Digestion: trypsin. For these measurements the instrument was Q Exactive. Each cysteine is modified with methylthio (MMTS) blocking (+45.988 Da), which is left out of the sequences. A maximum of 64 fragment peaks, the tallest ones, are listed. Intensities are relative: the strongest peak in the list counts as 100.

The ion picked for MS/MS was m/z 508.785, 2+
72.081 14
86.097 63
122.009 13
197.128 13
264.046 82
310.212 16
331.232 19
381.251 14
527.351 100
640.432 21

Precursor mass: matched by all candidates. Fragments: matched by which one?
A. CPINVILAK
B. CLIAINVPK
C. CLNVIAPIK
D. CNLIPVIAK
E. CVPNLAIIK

D

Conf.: near certain
Labelled peaks: 527.351 y(5); 264.046 b(2); 86.097 immonium L/I; 640.432 y(6); 331.232 y(3); 310.212 internal IPV; 381.251 internal PVIA; 72.081 immonium V; 122.009 a(1); 197.128 internal PV